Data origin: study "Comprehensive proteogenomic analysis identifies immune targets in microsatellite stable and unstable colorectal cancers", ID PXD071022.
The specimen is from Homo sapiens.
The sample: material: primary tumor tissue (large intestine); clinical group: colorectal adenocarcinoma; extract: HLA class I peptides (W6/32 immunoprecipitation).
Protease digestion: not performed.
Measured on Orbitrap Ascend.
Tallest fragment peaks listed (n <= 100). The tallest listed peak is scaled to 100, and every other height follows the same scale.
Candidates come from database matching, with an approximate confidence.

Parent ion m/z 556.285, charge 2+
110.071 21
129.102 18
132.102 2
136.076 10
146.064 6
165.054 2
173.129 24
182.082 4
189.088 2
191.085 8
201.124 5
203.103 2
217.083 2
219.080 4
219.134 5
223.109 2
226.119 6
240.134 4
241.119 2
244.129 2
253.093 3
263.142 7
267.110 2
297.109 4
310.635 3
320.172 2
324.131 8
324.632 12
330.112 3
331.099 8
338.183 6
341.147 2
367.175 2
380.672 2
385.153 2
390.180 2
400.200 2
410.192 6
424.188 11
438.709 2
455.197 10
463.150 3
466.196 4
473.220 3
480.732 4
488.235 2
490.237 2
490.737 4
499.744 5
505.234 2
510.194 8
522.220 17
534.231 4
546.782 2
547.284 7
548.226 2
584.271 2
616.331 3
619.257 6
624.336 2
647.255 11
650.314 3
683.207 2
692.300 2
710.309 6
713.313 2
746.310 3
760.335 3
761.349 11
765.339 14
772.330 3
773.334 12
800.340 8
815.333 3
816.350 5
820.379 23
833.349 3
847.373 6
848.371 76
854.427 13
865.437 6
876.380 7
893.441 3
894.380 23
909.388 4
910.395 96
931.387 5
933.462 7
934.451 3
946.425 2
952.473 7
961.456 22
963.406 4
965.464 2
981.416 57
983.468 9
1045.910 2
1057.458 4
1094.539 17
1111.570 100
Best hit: KETEKNYSL
Estimated confidence: 0.90
Formula: C48H78N12O18
Intensity explained: 20%
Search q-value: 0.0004
Source protein: Rho GTPase-activating protein 10 (ARHGAP10, A1A4S6)
Residues: 136-144
Order not fixed by the main ion series: T3-E4, N6-Y7
Peaks accounted for:
prec	1111.570
y7	854.427
imm Y	136.076
y8	983.468
prec-H2O^2	547.284
a7	865.437
y2	219.134
y2-H2O	201.124
b2-H2O	240.134
b8^2	490.737
b7	893.441
b5	616.331
b4	488.235
y1	132.102
y8-H2O	965.464
b2-NH3	241.119
y5	624.336
b7-NH3^2	438.709
Likely co-fragmented peptide: MSEDKPQDY [z=2] - y1 182.082, b2 219.080, y2 297.109, b4 463.150, y4 522.220, y5 650.314, y6 765.339, y7 894.380, b8 931.387, y8 981.416